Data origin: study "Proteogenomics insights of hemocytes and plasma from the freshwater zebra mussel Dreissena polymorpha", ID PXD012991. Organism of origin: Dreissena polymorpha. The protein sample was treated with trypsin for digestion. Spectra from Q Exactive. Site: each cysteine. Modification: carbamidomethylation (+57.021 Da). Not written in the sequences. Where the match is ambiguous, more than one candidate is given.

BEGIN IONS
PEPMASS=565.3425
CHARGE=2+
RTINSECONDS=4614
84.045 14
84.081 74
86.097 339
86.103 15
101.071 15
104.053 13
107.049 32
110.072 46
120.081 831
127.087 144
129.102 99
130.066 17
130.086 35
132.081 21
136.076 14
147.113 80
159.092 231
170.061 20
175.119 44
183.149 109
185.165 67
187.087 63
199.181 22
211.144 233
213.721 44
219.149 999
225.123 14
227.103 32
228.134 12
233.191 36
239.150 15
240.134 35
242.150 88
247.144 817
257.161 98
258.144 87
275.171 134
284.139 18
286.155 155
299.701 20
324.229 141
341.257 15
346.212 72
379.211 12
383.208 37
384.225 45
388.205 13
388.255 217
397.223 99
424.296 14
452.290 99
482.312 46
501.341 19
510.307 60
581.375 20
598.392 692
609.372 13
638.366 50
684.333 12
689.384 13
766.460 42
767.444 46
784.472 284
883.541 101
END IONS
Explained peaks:
147.113	y1
275.171	y2
388.255	y3
501.341	y4
598.392	y5
299.701	y5^2
784.472	y6
883.541	y7
247.144	b2
346.212	b3
129.102	y1-18
130.086	y1-17
257.161	y2-18
258.144	y2-17
767.444	y6-17
384.225	y6-17^2
219.149	a2
183.149	internal PI-28
211.144	internal PI
242.150	internal IQ
284.139	internal WP
286.155	internal VW
324.229	internal PII
383.208	internal VWP
397.223	internal WPI
452.290	internal PIIQ
510.307	internal WPII
84.045	Q-17 immonium
84.081	K-17 immonium
86.097	L/I immonium
101.071	Q immonium
120.081	F immonium
159.092	W immonium
Interpretation: VFVWPIIQK [very strong, 99%]
PTMs: none; Elemental formula: C58H88N12O11; Error: +0.8 ppm; Intensity explained: 87%; Cleavages seen: 7 of 8; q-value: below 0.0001; From protein: Band 7 domain-containing protein (DPMN_150656, A0A9D4FI36); Order taken from the database: V1-F2